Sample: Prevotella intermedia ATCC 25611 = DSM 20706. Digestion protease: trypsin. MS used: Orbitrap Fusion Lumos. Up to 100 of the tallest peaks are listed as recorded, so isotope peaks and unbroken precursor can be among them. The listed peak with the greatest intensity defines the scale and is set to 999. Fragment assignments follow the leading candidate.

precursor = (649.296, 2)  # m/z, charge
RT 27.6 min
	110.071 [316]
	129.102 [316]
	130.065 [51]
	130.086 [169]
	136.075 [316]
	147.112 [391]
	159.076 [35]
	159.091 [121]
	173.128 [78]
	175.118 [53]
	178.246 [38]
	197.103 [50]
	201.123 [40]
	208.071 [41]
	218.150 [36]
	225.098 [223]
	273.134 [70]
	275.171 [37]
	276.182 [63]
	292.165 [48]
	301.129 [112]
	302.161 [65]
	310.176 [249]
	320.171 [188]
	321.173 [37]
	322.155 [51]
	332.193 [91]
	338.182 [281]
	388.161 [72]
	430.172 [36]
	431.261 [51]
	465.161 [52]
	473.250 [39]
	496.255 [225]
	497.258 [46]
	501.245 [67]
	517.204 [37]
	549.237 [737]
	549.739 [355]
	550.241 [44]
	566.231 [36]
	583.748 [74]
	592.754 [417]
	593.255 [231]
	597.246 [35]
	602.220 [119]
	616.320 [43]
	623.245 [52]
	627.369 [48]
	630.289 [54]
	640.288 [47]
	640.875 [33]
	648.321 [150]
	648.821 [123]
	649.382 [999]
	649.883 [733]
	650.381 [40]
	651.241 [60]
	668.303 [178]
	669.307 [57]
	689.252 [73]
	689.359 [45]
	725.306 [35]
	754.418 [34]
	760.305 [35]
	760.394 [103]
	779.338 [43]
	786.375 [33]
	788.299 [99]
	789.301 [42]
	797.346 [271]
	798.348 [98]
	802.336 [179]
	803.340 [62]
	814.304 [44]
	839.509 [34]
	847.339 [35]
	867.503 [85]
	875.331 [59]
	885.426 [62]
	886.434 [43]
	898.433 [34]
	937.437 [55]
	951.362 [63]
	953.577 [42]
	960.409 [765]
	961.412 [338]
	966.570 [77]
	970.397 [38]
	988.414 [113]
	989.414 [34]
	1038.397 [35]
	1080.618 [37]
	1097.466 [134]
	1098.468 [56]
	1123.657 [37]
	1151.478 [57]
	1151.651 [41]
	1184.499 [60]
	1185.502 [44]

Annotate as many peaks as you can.
110.071 is Imm-H | 129.102 is y1-H2O | 130.086 is y1-NH3 | 136.075 is Imm-Y | 147.112 is y1 | 159.091 is Imm-W | 173.128 is a2 | 197.103 is internal-SH-CO | 201.123 is b2 | 225.098 is internal-SH | 273.134 is internal-HY-CO | 292.165 is y2-H2O | 301.129 is internal-HY | 310.176 is y2 | 320.171 is b3-H2O | 321.173 is b3-H2O 13C | 338.182 is b3 | 388.161 is internal-SHY | 430.172 is internal-HYE | 465.161 is internal-YEGD | 473.250 is a4 | 496.255 is y3 | 497.258 is y3 13C | 501.245 is b4 | 517.204 is internal-SHYE | 549.237 is y8²⁺ | 549.739 is y8²⁺ 13C | 550.241 is y8²⁺ 13C2 | 583.748 is y9-H2O²⁺ | 592.754 is y9²⁺ | 593.255 is y9²⁺ 13C | 630.289 is b5 | 640.288 is parent-H2O²⁺ | 668.303 is y5 | 669.307 is y5 13C | 779.338 is y6-H2O | 797.346 is y6 | 798.348 is y6 13C | 802.336 is b7 | 803.340 is b7 13C | 960.409 is y7 | 961.412 is y7 13C | 970.397 is b8-H2O | 988.414 is b8 | 989.414 is b8 13C | 1097.466 is y8 | 1098.468 is y8 13C | 1151.478 is b9 | 1184.499 is y9 | 1185.502 is y9 13C

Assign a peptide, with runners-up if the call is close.
ISHYEGDWYK
Certainty: confident
Likely interfering peptide: TSRPAQLLVGGAK/2 at m/z 649.38, with 218.150 is y2 | 275.171 is y3 | 332.193 is y4 | 431.261 is y5 | 754.418 is b7 | 867.503 is b8 | 953.577 is y10 | 966.570 is b9 | 1080.618 is b11 | 1151.651 is b12